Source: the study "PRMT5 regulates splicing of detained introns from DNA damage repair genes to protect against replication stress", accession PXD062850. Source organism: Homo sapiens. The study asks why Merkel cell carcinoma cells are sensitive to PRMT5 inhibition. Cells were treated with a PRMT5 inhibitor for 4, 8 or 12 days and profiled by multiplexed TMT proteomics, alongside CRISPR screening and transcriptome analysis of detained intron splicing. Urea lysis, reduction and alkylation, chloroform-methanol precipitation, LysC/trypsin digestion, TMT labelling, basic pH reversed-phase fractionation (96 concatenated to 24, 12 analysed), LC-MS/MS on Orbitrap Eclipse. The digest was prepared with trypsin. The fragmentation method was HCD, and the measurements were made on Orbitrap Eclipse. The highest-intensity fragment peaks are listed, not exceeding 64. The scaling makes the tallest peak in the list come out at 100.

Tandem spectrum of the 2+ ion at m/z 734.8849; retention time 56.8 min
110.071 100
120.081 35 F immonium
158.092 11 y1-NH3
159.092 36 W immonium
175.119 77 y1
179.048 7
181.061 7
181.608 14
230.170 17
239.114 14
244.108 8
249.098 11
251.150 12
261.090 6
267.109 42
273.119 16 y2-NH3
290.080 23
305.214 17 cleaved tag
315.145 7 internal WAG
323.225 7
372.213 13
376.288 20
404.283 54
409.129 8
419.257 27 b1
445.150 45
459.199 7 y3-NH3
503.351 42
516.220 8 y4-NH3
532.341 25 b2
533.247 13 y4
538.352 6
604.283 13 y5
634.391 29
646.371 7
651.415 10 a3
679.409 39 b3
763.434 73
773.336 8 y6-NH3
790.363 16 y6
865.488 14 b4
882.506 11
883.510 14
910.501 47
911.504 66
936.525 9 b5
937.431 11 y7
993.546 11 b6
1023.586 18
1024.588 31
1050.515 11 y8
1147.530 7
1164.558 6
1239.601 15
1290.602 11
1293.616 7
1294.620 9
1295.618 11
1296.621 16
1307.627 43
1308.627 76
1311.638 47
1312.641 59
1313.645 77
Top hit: [+304.2071]-NLFWAGWDR
Est. probability: 0.99
Modifications: a TMTpro tag on the N-terminus
Chemical formula: C64[13C]7H98N16[15N]2O16
Share of listed intensity explained: 27%
Stretches of unproven order: W7-D8